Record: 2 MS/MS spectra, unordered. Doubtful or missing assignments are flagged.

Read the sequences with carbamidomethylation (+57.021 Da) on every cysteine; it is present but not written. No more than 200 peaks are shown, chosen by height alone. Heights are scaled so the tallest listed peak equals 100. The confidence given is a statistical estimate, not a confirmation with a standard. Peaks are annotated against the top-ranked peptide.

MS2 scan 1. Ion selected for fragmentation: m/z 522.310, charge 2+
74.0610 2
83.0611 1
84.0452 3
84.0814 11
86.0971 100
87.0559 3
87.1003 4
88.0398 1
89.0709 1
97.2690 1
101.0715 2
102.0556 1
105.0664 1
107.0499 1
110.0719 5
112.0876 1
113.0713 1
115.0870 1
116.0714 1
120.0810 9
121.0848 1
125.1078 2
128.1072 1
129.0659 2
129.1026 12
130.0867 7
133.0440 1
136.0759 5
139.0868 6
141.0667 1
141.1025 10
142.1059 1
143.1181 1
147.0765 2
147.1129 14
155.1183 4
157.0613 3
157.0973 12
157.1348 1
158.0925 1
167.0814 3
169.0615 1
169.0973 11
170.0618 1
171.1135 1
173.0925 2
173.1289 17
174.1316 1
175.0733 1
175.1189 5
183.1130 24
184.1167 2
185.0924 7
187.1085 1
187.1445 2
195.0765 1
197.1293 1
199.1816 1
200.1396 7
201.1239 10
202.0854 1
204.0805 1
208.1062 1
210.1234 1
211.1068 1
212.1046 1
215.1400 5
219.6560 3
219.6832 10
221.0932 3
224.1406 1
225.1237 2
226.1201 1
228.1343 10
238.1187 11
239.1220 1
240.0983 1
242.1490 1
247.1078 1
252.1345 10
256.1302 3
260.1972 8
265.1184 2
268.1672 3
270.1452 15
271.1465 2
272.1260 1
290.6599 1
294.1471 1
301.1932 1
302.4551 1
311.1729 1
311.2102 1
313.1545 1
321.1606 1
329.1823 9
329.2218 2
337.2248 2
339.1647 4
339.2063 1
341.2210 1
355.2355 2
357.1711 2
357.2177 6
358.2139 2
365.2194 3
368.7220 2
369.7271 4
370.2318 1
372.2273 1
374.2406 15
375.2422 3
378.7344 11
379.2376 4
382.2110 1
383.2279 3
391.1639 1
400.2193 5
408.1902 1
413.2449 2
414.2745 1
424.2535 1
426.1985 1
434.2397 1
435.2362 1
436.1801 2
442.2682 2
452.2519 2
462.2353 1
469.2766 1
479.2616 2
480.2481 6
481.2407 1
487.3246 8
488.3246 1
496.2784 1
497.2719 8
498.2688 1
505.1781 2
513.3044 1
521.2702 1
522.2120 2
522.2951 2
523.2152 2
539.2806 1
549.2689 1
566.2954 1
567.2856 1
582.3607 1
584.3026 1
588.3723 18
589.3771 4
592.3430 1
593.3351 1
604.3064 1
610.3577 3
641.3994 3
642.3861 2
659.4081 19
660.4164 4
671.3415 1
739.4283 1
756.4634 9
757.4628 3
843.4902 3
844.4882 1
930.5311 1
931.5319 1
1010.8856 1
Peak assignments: {"84.05": "immonium Q-NH3", "84.08": "immonium K-NH3", "86.10": "immonium L/I", "87.10": "immonium L/I iso1", "88.04": "immonium D", "101.07": "immonium Q", "129.10": "y1-H2O", "130.09": "y1-NH3", "143.12": "a2", "147.11": "y1", "171.11": "b2", "200.14": "a3", "210.12": "b3-H2O", "228.13": "b3", "260.20": "y2", "311.17": "int(SQL-H2O)", "329.18": "int(SQL)", "341.22": "b4", "355.24": "int(QLL)", "442.27": "int(SQLL)", "513.30": "parent-H2O^2", "588.37": "y5", "589.38": "y5 iso1", "671.34": "b7"}
Proposed sequence: AVGLDSQLLK, probability 45%
Precursor neutral mass: 1042.605 Da

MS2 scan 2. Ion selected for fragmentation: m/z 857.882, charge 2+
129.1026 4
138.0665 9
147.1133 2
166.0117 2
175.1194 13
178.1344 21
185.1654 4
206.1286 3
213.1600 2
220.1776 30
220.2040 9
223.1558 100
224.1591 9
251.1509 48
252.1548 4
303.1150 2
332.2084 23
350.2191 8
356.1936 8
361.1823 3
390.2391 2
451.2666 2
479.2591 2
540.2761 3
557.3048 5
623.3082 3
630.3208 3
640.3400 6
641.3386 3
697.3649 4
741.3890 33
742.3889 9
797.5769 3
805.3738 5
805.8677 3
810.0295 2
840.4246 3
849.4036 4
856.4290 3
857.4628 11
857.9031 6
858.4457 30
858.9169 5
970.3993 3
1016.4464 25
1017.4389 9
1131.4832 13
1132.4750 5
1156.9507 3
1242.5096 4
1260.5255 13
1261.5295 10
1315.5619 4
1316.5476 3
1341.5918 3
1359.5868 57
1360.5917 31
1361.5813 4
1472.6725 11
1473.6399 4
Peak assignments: {"175.12": "y1", "223.16": "a2", "224.16": "a2 iso1", "251.15": "b2", "252.15": "b2 iso1", "332.21": "b3-H2O", "350.22": "b3", "451.27": "a4", "479.26": "b4"}
Proposed sequence: HIVEECDMPSVENR, probability 45%
Precursor neutral mass: 1713.749 Da

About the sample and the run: Sample origin: Saccharomyces cerevisiae. Sample conditions: strain: BY4741; material: anti-HA immunoprecipitate of cell lysate; genotype: rub1 deletion expressing HA-tagged P. falciparum NEDD8; treatment: anti-HA immunoprecipitation; medium: YPD; extract: in-gel tryptic digest. The sample was digested using trypsin. MS/MS on Q Exactive HF, fragmentation by HCD.